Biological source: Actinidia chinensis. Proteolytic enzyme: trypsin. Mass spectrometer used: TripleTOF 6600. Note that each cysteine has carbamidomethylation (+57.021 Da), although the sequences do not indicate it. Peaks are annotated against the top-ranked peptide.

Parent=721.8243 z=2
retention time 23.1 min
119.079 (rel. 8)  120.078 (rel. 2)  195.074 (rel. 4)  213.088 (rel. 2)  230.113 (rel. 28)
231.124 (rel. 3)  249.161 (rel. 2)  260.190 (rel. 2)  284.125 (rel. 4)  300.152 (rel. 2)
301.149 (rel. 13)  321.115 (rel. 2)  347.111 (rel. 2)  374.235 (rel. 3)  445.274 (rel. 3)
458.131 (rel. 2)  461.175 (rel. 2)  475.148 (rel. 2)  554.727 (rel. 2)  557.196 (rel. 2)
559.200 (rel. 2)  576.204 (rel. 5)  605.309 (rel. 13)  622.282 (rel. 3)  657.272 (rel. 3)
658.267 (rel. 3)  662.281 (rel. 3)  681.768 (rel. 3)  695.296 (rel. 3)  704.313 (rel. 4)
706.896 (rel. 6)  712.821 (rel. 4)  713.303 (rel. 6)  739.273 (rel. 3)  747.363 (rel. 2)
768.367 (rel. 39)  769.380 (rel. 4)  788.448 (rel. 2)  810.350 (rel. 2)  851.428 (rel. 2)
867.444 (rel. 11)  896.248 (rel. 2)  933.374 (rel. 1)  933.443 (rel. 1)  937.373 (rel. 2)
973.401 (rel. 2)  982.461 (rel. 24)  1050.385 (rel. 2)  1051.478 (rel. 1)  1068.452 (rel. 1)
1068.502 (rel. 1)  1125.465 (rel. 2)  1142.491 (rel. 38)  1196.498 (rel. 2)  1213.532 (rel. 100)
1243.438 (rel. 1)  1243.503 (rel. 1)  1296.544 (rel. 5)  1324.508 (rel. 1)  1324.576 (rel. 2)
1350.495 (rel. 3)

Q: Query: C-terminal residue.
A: Lysine [K].

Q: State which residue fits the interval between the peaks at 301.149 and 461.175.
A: The residue mass of cysteine (C) with carbamidomethylation is 160.031, which matches the gap of 160.026.

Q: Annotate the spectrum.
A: [(213.088, "b2-NH3"), (230.113, "b2"), (284.125, "b3-NH3"), (301.149, "b3"), (374.235, "y3"), (445.274, "y4"), (461.175, "b4"), (576.204, "b5"), (605.309, "y5"), (657.272, "b6-H2O"), (662.281, "y11-H2O++"), (712.821, "prec-H2O++"), (713.303, "prec-NH3++"), (768.367, "y6"), (867.444, "y7"), (982.461, "y8"), (1125.465, "y9-NH3"), (1142.491, "y9"), (1196.498, "y10-NH3"), (1213.532, "y10"), (1296.544, "b11"), (1324.576, "y11-NH3")]

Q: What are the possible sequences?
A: TQACDVYCANLK, 99%